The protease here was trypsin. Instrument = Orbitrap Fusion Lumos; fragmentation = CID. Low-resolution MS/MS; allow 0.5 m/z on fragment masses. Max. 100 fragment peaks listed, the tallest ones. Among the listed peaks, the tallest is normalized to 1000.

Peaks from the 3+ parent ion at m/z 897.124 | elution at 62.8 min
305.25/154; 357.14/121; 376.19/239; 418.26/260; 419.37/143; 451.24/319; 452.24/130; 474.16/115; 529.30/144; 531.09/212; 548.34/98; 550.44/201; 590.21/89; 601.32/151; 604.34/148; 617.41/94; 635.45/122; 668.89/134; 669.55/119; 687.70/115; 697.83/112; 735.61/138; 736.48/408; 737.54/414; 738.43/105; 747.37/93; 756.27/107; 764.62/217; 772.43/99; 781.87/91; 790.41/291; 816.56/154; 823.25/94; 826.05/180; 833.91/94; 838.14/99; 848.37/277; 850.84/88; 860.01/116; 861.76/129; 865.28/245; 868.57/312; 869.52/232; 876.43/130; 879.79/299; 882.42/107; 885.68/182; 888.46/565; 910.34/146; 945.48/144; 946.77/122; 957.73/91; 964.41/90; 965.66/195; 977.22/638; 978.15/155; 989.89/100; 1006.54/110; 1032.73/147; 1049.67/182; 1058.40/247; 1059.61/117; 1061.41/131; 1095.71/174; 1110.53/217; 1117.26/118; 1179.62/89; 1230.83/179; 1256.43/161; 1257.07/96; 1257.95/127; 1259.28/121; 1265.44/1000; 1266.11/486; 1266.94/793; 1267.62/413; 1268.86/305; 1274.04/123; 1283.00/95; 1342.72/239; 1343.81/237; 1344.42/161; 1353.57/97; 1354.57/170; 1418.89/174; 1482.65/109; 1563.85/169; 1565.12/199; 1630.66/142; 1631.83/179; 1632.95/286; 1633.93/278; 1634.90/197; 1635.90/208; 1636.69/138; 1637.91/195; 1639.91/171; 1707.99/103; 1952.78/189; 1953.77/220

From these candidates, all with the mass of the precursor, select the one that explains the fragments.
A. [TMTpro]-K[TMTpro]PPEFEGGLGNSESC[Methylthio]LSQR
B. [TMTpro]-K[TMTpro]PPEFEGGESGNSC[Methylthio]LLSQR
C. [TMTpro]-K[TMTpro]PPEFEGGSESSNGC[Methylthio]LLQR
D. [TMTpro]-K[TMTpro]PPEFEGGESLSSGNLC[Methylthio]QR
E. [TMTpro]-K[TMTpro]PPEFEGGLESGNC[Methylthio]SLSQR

Option D: [TMTpro]-K[TMTpro]PPEFEGGESLSSGNLC[Methylthio]QR. Matches among the b and y ions: 14 for A, 15 for B, 17 for C, 20 for D and 15 for E.

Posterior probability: 0.99
Explained peaks: 531.09 -> b4²⁺, 548.34 -> y4-NH3, 604.34 -> b5²⁺, 736.48 -> y6, 737.54 -> b1, 738.43 -> b1 13C, 790.41 -> b9²⁺, 816.56 -> b2-H2O, 823.25 -> y7, 833.91 -> b10²⁺, 879.79 -> y16²⁺, 910.34 -> y8, 977.22 -> y18²⁺, 1032.73 -> a4, 1110.53 -> y10, 1353.57 -> y13, 1482.65 -> y14, 1952.78 -> y18, 1953.77 -> y18 13C